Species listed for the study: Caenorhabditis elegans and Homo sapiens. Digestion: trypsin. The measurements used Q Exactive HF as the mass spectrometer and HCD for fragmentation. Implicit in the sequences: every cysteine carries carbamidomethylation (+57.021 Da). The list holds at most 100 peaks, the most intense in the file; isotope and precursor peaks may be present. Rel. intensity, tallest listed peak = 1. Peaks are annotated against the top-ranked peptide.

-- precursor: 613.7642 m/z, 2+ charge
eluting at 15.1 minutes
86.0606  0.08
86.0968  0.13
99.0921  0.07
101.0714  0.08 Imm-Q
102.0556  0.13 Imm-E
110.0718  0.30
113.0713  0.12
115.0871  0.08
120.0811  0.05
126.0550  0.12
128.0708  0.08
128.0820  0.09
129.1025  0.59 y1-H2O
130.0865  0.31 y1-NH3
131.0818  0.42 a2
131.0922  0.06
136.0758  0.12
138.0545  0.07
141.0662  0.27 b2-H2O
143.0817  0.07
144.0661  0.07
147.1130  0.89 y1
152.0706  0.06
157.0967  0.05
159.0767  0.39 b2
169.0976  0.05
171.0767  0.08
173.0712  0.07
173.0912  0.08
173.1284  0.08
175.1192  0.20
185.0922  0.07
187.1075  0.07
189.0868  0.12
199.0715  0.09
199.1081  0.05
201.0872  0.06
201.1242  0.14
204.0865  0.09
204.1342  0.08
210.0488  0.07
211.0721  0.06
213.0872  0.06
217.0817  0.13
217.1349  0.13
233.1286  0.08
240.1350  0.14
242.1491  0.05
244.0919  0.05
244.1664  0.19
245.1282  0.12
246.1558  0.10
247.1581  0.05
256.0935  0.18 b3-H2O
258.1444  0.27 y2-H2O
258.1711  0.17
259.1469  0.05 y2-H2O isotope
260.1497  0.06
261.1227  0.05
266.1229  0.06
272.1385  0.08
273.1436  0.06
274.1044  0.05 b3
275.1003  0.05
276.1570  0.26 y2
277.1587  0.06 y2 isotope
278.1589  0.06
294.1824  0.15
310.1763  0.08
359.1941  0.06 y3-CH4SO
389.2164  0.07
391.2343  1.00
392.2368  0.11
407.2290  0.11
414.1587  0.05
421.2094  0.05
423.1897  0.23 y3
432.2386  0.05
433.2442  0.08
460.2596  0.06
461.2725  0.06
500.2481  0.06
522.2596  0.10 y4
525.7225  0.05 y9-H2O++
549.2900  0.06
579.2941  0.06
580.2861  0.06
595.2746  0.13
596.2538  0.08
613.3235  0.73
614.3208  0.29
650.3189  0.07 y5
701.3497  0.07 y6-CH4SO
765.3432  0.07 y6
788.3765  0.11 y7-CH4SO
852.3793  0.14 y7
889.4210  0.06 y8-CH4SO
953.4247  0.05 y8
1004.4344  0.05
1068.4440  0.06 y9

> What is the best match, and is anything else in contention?
GTDTSDQVM(ox)EK [confident, 99%]

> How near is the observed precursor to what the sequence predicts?
The calculated m/z comes out at 613.7639, for an error of +0.5 ppm.